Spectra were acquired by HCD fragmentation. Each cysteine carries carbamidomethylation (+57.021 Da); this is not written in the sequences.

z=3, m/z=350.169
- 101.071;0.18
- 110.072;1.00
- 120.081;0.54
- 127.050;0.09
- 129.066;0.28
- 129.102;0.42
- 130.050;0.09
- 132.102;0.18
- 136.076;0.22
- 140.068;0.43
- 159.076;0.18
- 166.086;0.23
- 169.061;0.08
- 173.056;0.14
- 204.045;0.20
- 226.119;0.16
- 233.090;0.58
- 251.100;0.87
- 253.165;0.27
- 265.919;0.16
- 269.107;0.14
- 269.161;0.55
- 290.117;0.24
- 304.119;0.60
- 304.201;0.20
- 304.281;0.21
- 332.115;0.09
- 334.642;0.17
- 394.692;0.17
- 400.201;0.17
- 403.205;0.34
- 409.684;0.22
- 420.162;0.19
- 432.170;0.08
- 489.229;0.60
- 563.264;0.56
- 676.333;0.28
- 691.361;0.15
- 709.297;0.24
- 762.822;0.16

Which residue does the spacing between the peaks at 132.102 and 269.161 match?
Measured gap 137.059 versus residue mass 137.059: a match to histidine (H).

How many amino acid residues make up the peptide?
The peptide has 9 residues.

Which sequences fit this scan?
AGDNKYMHL
How sure: 99%

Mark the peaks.
ion	m/z
y1	132.102
y2	269.161
y3	400.201
y4	563.264
y5	691.361
y6²⁺	403.205
y8²⁺	489.229
b2	129.066
y6-NH3²⁺	394.692
a2	101.071
internal-YMH	432.170
imm H	110.072
imm Y	136.076